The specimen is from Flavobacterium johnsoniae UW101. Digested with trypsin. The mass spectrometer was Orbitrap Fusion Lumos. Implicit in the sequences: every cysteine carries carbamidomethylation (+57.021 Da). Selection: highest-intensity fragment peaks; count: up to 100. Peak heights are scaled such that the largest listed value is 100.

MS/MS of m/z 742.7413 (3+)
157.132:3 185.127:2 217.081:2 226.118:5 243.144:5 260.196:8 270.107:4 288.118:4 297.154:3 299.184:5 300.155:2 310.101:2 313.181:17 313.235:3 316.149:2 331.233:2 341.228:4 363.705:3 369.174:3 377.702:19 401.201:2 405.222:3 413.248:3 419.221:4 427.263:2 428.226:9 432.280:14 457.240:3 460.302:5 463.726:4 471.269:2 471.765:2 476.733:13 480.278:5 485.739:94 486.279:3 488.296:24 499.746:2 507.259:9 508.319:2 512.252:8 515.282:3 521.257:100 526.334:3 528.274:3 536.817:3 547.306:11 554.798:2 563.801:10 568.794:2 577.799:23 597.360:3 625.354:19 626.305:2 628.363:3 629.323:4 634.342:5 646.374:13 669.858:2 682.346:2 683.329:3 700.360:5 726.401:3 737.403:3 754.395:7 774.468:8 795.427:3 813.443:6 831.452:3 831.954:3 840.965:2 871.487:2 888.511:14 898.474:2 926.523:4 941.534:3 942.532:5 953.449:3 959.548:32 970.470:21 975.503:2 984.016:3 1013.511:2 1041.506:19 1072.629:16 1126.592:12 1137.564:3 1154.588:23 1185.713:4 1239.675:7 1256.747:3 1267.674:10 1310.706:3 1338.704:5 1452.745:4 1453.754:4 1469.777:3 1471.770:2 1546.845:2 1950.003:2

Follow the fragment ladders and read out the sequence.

Precursor neutral mass is 2225.202 Da (m/z 742.7413, charge state 3+).

With water plus a proton (19.018) as the starting point, the y ladder from the C-terminus reads:
y2 260.196: +241.178 = possibly K + L/I
y3 331.233: +71.037 = A
y4 432.280: +101.047 = T
y5 547.306: +115.026 = D
y6 646.374: +99.068 = V
y7 774.468: +128.094 = K
y8 888.511: +114.043 = N
y9 959.548: +71.037 = A
y10 1072.629: +113.081 = L/I
y11 1185.713: +113.084 = L/I
y12 1256.747: +71.034 = A
From the last y ion to the intact peptide (MH+): 969.46 = a gap, not read here

In the b series, reading runs from the N-terminus and begins at a proton (1.007):
b(n) 341.228: +340.221 = a gap, not read here
b(n) 488.296: +147.068 = F
b(n) 625.354: +137.058 = H
b(n) 754.395: +129.041 = E
b(n) 970.470: +216.075 = possibly D + T, or E + S
b(n) 1041.506: +71.036 = A
b(n) 1154.588: +113.082 = L/I
b(n) 1267.674: +113.086 = L/I
b(n) 1338.704: +71.030 = A
b(n) 1452.745: +114.041 = N

From these steps alone: [340.221]FHE[216.075]ALLANKVDTA[241.178]. Read L as L or I.

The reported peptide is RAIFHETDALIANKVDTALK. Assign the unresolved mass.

340.221: RAI, 340.222 by calculation
216.075: TD, 216.075 by calculation
241.178: LK, 241.179 by calculation
Calculated mass 2225.217 Da; observed 2225.202 Da.

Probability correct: 0.99
Annotated peaks: b9++ 521.26; b8++ 485.74; y9 959.55; b4 488.30; b10++ 577.80; b10 1154.59; b8 970.47; b5 625.35; b9 1041.51; b6++ 377.70; b5++ 313.18; y10 1072.63; y4 432.28; y8 888.51; b8-H2O++ 476.73; y6 646.37; a10 1126.59; y5 547.31; b11 1267.67; b7++ 428.23; b9-H2O++ 512.25; y7 774.47; y2 260.20; b6 754.40; a11 1239.68; b12 1338.70; b11++ 634.34; internal NK 243.14; a4 460.30; y9++ 480.28; b7-H2O++ 419.22; internal TDA 288.12; internal TDA-H2O 270.11; b3 341.23; b13 isotope 1453.75; y11 1185.71; b13 1452.75; y9-H2O 941.53; y6-H2O 628.36; a5 597.36; b8-NH3 953.45; b15-NH3++ 831.95; internal NKVD 457.24; a6 726.40; y10++ 536.82; b10-NH3 1137.56; b15-H2O++ 831.45; b18++ 984.02; internal ANKV 413.25; internal AI-CO 157.13; y12 1256.75; a3 313.24; internal TDAL 401.20; a9 1013.51; internal AI 185.13; internal IANK 427.26; b12++ 669.86; internal VDT 316.15; b4-NH3 471.27; y8-NH3 871.49; b18-NH3 1950.00; b10-H2O++ 568.79; b18-NH3++ 975.50; internal TD 217.08; y9-NH3++ 471.77; internal DAL 300.16; y3 331.23